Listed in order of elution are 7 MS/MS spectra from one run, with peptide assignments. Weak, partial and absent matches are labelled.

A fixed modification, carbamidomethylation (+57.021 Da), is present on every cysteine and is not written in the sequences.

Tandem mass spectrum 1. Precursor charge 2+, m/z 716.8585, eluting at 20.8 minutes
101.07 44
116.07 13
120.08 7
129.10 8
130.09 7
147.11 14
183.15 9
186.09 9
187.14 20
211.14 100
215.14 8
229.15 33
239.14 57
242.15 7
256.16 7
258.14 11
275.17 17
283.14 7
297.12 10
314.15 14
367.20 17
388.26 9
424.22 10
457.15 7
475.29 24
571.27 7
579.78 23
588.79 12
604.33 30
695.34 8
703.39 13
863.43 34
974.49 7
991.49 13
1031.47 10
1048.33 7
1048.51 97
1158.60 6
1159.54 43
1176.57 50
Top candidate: [+42.0106]-TLQGQCVESIQK (confidence 99%)
PTMs: acetylation on the N-terminus | Molecular formula: C59H101N17O22S | Theoretical neutral mass: 1431.7028 Da | Mass error: -0.2 ppm | From protein: Aromatase (CYP19A1, P11511)
Marked peaks:
| m/z | ion |
|---|---|
| 1048.51 | y9 |
| 239.14 | b2-H2O |
| 1176.57 | y10 |
| 101.07 | Q immonium |
| 1159.54 | y10-NH3 |
| 863.43 | y7 |
| 229.15 | a2 |
| 604.33 | y5 |
| 475.29 | y4 |
| 579.78 | y10-H2O++ |
| 367.20 | b3-H2O |
| 275.17 | y2 |
| 314.15 | internal QGQ |
| 147.11 | y1 |
| 116.07 | a1 |
| 703.39 | y6 |
| 991.49 | y8 |
| 588.79 | y10++ |
| 258.14 | y2-NH3 |
| 424.22 | b4-H2O |
| 1031.47 | y9-NH3 |
| 388.26 | y3 |
| 186.09 | internal QG |
| 129.10 | y1-H2O |
| 242.15 | internal LQ |
| 130.09 | y1-NH3 |

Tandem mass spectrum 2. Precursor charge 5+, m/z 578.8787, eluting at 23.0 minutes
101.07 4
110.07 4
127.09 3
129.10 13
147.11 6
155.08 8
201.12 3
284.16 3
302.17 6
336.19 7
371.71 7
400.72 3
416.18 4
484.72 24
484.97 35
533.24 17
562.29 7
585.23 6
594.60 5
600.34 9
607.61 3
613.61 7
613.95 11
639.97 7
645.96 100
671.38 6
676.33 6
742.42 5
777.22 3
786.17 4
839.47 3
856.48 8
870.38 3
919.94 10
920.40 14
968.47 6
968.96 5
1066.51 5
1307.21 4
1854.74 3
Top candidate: TSIVQAAAGGVPGGGSNN[+0.9840]GKTPVCHQCHK (confidence 75%); alternatively TSIVQAAAGGVPGGGSN[+0.9840]NGKTPVCHQCHK (confidence 10%)
These differ only in where the modification sits.
From protein: PDZ and LIM domain protein 7 (PDLIM7, Q9NR12)
Marked peaks for the first candidate:
| m/z | ion |
|---|---|
| 645.96 | y18+++ |
| 484.72 | y7++ |
| 533.24 | y8++ |
| 129.10 | y1-H2O |
| 613.95 | y17+++ iso1 |
| 600.34 | b6 |
| 613.61 | y17+++ |
| 676.33 | y11++ |
| 671.38 | b7 |
| 147.11 | y1 |
| 302.17 | b3 |
| 742.42 | b8 |
| 594.60 | y16+++ |
| 110.07 | H immonium |
| 284.16 | b3-H2O |
| 201.12 | internal SI |

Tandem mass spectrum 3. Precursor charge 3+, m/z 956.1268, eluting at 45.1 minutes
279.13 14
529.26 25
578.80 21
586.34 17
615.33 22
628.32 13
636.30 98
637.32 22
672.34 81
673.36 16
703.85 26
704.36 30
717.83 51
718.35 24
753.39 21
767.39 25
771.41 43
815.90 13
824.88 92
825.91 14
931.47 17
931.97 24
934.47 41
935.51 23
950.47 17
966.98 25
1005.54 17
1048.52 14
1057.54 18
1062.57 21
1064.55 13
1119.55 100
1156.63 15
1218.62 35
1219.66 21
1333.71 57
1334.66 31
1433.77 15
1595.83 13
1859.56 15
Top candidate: [+42.0106]-TYTIRNEHVDYVDVGGAYVGPTQNR (confidence 90%)
PTMs: acetylation on the N-terminus | Molecular formula: C125H188N36O42 | Theoretical neutral mass: 2865.3682 Da | Mass error: -3.4 ppm | From protein: Amine oxidase [flavin-containing] A (MAOA, P21397)
Marked peaks:
| m/z | ion |
|---|---|
| 1119.55 | y11 |
| 636.30 | b10++ |
| 824.88 | b13++ |
| 672.34 | y6 |
| 717.83 | b11++ |
| 771.41 | y7 |
| 934.47 | y8 |
| 1218.62 | y12 |
| 578.80 | b9++ |
| 279.13 | a2 |

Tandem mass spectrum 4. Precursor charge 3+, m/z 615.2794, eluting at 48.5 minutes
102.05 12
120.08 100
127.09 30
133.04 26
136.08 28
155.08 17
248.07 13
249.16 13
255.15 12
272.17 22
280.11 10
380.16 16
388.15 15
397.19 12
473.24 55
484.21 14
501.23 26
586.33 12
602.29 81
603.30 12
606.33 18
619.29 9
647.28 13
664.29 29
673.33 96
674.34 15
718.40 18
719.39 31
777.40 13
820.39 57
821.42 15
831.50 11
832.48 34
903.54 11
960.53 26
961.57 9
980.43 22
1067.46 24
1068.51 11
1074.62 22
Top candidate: SGENLYLSCFAESNPR (confidence 99%)
PTMs: only the fixed ones | Molecular formula: C78H118N22O28S | Theoretical neutral mass: 1842.8207 Da | Mass error: -2.3 ppm | From protein: Pregnancy-specific beta-1-glycoprotein 4 (PSG4, Q00888)
Marked peaks:
| m/z | ion |
|---|---|
| 120.08 | F immonium |
| 673.33 | y6 |
| 602.29 | y5 |
| 820.39 | y7 |
| 473.24 | y4 |
| 664.29 | b6 |
| 136.08 | Y immonium |
| 501.23 | b5 |
| 133.04 | C(cam) immonium |
| 1067.46 | y9 |
| 272.17 | y2 |
| 980.43 | y8 |
| 388.15 | b4 |
| 484.21 | b5-NH3 |
| 647.28 | b6-NH3 |
| 248.07 | internal SC |
| 102.05 | E immonium |
| 255.15 | y2-NH3 |

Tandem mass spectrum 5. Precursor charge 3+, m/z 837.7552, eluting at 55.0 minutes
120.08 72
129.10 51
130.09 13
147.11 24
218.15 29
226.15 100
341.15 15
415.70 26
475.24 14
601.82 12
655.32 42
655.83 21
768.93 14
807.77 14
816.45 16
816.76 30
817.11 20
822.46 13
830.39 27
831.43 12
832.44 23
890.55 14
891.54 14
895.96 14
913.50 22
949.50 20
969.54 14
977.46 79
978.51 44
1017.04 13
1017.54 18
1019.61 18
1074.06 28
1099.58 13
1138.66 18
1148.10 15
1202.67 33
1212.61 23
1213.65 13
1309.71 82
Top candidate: M[+15.9949]HRLEFFPKPNEFTLENFAK (confidence 90%)
PTMs: oxidation on M1 | Molecular formula: C117H171N29O31S | Theoretical neutral mass: 2510.2417 Da | Mass error: +0.8 ppm | From protein: Aromatase (CYP19A1, P11511)
Marked peaks:
| m/z | ion |
|---|---|
| 977.46 | b7 |
| 120.08 | F immonium |
| 129.10 | y1-H2O |
| 655.32 | y11++ |
| 218.15 | y2 |
| 830.39 | b6 |
| 415.70 | b6++ |
| 147.11 | y1 |
| 341.15 | internal PNE |
| 130.09 | y1-NH3 |

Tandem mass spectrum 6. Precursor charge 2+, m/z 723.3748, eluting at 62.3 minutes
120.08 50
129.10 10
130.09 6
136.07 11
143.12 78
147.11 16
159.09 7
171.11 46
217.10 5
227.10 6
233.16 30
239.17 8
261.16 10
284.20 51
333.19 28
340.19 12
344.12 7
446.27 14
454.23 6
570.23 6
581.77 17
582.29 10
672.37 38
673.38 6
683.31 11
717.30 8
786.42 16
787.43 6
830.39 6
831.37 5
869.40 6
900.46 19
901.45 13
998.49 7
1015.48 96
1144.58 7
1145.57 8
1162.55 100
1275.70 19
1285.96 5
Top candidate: GIIFN[+0.9840]NNPELWK (confidence 70%); alternatively GIIFNN[+0.9840]NPELWK (confidence 30%)
These differ only in where the modification sits.
From protein: Aromatase (CYP19A1, P11511)
Marked peaks for the first candidate:
| m/z | ion |
|---|---|
| 1162.55 | y9 |
| 1015.48 | y8 |
| 143.12 | a2 |
| 284.20 | b3 |
| 120.08 | F immonium |
| 171.11 | b2 |
| 672.37 | y5 |
| 233.16 | internal IF-CO |
| 333.19 | y2 |
| 900.46 | y7 |
| 581.77 | y9++ |
| 147.11 | y1 |
| 786.42 | y6 |
| 446.27 | y3 |
| 340.19 | internal PEL |
| 261.16 | internal IF |
| 129.10 | y1-H2O |
| 159.09 | W immonium |
| 344.12 | internal N[+0.9840]NN |
| 227.10 | internal PE |
| 130.09 | y1-NH3 |

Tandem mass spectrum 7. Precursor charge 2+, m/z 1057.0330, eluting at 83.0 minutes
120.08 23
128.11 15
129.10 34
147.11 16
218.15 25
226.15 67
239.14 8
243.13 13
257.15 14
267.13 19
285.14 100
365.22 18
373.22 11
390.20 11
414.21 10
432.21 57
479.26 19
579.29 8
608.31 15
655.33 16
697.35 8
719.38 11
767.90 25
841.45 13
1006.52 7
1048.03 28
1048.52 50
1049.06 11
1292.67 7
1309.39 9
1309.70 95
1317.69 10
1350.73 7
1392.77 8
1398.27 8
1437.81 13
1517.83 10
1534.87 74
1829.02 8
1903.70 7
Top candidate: [+42.0106]-LEFFPKPNEFTLENFAK (confidence 99%)
PTMs: acetylation on the N-terminus | Molecular formula: C102H145N21O28 | Theoretical neutral mass: 2112.0568 Da | Mass error: -2.5 ppm | From protein: Aromatase (CYP19A1, P11511)
Marked peaks:
| m/z | ion |
|---|---|
| 285.14 | b2 |
| 226.15 | internal PK |
| 432.21 | b3 |
| 1048.52 | precursor-NH3++ |
| 129.10 | y1-H2O |
| 1048.03 | precursor-H2O++ |
| 218.15 | y2 |
| 767.90 | y13++ |
| 120.08 | F immonium |
| 479.26 | y4 |
| 267.13 | b2-H2O |
| 365.22 | y3 |
| 655.33 | y11++ |
| 147.11 | y1 |
| 608.31 | y5 |
| 128.11 | a1 |
| 257.15 | a2 |
| 243.13 | internal LE |
| 841.45 | y14++ |
| 373.22 | internal FPK |
| 719.38 | y12++ |
| 414.21 | b3-H2O |
| 579.29 | b4 |

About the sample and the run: Sample from Homo sapiens. Protein digestion was performed with trypsin. Which fragmentation method? HCD.